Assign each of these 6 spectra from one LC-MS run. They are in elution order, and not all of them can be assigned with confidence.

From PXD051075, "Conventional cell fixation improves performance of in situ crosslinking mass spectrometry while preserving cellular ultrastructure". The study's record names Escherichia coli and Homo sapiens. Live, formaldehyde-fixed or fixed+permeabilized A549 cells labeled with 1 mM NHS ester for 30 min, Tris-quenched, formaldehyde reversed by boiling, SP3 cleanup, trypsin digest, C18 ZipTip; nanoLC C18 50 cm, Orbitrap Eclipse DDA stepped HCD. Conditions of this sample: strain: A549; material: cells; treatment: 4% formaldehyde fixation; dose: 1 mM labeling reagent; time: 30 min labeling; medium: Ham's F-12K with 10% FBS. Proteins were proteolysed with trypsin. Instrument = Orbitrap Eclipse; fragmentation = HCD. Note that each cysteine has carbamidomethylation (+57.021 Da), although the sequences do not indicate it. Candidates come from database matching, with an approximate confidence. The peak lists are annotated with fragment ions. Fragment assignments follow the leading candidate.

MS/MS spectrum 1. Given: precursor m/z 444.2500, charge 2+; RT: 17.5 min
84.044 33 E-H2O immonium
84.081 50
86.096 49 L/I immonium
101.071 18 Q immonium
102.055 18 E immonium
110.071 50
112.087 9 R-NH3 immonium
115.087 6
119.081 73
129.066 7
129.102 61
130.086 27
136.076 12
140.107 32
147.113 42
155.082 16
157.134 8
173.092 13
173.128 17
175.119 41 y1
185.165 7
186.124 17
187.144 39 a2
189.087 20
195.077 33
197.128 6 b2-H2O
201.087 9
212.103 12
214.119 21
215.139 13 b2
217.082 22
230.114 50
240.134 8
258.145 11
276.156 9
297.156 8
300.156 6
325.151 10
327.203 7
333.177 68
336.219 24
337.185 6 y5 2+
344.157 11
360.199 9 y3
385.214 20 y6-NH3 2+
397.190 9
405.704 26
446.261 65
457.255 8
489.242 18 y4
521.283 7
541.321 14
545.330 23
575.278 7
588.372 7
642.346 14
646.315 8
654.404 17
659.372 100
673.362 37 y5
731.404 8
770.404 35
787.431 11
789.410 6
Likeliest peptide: TLK(+56.03)EQGR - likely

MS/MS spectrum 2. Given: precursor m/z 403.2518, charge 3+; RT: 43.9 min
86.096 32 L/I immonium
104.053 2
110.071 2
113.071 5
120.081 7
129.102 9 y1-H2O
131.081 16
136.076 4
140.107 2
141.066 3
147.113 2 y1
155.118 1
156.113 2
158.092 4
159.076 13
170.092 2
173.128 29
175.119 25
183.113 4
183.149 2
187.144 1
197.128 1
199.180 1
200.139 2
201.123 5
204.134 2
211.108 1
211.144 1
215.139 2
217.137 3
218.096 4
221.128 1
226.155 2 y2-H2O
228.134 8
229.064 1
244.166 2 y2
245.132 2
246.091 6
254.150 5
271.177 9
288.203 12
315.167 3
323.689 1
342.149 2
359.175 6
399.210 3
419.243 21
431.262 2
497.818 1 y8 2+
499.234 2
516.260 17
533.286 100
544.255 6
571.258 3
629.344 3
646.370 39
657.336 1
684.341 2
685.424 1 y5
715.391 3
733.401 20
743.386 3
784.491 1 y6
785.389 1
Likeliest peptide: GGVPLVKEK(+56.03)PK - unlikely or GGVPLVK(+56.03)EKPK - unlikely or GVGTRHKALIR - unlikely

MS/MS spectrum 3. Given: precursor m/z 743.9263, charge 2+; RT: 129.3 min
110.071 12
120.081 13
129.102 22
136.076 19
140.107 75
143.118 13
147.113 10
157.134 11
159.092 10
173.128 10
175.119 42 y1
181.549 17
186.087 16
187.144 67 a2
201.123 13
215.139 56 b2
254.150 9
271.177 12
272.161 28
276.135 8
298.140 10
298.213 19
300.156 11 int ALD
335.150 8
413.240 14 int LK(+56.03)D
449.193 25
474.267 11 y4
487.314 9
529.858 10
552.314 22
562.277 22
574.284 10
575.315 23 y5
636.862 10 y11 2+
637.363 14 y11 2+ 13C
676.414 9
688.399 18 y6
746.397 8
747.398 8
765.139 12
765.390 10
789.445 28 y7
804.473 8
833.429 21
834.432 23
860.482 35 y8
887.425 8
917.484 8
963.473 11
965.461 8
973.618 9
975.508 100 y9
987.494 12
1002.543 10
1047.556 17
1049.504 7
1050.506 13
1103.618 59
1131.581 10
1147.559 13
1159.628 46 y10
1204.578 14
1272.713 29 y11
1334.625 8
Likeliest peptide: TILK(+56.03)DATLTALDR - probable
Theoretical neutral mass: 1485.8403 Da | Share of listed intensity explained: 41% | Backbone bonds with an ion: 9 of 12

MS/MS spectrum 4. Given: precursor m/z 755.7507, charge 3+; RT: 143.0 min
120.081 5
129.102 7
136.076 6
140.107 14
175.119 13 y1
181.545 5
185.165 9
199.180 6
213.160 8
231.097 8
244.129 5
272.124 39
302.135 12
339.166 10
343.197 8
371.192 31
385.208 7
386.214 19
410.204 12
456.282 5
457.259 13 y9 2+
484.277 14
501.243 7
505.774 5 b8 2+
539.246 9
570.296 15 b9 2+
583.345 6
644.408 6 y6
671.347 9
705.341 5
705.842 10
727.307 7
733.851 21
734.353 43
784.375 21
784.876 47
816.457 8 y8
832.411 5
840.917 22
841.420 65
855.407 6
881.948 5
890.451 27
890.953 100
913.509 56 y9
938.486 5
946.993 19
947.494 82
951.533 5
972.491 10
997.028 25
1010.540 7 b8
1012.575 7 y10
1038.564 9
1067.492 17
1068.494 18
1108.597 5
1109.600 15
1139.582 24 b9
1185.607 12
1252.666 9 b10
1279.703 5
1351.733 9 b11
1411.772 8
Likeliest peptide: K(+56.03)WRPIASDEIVPGDIVSIGR picked at isotope +1 - possible

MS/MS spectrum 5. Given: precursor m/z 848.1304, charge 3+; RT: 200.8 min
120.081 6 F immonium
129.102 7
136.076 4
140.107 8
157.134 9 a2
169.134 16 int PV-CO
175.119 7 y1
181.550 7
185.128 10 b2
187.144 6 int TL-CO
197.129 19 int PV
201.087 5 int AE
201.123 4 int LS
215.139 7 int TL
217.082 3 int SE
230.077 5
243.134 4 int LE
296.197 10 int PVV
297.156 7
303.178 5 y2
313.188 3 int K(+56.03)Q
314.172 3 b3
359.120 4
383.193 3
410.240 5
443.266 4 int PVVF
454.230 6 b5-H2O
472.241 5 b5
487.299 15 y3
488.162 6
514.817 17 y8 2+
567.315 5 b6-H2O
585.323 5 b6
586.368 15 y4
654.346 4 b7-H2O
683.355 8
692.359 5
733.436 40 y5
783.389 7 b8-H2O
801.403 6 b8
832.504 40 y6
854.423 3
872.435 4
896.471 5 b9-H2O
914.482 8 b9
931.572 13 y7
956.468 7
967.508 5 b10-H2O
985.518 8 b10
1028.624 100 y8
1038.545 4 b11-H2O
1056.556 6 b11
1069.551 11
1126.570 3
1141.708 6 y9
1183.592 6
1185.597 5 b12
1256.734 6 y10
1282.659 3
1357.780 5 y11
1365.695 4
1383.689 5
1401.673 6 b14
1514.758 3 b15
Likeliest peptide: ALEGTLSELAAETDLPVVFVK(+56.03)QR - probable
Theoretical neutral mass: 2541.3690 Da | Share of listed intensity explained: 80% | Backbone bonds with an ion: 19 of 22

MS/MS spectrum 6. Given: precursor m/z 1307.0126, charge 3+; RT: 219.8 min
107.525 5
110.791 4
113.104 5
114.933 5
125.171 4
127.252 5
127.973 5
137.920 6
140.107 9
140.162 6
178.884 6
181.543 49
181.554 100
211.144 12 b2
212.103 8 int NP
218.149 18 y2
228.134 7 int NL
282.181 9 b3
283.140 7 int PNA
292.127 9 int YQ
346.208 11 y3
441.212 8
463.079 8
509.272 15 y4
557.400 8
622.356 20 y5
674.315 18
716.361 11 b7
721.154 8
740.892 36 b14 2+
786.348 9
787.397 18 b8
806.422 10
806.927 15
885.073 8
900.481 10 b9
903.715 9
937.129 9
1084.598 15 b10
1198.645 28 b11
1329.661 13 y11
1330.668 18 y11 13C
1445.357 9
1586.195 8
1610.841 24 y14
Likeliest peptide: IPADTFAALK(+56.03)NPNAMLVNLEEPLASTYQDILYQAK - possible